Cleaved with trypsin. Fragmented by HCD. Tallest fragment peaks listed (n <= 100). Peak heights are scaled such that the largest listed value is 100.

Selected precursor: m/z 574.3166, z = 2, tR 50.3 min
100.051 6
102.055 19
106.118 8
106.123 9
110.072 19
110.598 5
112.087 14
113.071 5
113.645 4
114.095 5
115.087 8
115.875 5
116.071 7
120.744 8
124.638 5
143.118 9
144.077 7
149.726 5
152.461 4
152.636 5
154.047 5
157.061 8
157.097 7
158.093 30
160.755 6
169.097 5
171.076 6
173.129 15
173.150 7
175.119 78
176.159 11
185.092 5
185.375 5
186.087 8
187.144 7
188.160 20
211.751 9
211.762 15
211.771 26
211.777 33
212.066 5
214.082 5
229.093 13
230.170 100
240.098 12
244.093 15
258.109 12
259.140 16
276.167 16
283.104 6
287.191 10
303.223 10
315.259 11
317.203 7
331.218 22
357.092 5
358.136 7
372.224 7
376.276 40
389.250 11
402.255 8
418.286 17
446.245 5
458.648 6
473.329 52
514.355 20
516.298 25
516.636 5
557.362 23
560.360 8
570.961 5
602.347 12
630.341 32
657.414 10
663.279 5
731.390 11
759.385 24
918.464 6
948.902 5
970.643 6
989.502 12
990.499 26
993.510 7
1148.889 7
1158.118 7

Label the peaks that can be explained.
175.119 (y1), 276.167 (y2), 389.250 (y3), 331.218 (b1), 402.255 (b2), 516.298 (b3), 630.341 (b4), 759.385 (b5), 158.093 (y1-NH3), 259.140 (y2-NH3), 372.224 (y3-NH3), 303.223 (a1), 602.347 (a4), 731.390 (a5), 358.136 (int. NNE), 102.055 (imm(E)), 112.087 (imm(R-NH3)), 230.170 (tag ion)

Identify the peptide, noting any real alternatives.
(tmt)-TANNEITR [0.99]

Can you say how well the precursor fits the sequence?
Calc. m/z 574.3171, error -0.8 ppm.